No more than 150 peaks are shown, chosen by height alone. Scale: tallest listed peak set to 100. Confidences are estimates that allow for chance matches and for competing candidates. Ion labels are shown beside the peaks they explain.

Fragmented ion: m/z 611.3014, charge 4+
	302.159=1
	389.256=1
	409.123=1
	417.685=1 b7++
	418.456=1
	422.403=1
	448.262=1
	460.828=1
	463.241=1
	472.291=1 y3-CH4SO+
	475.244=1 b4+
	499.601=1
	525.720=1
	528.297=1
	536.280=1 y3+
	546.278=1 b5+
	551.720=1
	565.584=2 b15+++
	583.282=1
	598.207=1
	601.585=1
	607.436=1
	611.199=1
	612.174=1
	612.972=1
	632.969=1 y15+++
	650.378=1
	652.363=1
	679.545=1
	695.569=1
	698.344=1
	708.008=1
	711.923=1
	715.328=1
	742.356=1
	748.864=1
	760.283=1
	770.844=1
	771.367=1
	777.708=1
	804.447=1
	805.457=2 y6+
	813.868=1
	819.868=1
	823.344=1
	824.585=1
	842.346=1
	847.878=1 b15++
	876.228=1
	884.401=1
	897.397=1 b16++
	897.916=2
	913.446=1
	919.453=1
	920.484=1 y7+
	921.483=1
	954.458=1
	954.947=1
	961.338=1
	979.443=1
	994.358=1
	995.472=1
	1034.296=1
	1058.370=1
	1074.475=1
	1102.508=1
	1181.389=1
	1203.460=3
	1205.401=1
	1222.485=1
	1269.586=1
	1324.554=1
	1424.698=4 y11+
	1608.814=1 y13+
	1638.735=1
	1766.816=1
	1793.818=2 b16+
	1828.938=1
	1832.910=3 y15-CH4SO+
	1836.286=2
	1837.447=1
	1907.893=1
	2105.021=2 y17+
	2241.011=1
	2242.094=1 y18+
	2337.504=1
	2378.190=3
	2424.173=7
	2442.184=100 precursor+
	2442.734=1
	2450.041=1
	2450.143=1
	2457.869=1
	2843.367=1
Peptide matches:
- LSHHAC(cam)QIAHEHTDGVIK(hib)M(ox)R: 0.40

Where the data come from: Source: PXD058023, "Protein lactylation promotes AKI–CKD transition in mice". Biological source: Mus musculus. Sample conditions: material: kidney. Digestion protease: trypsin. MS/MS acquired on timsTOF Pro. Note that fragments of known charge are reported as if singly charged.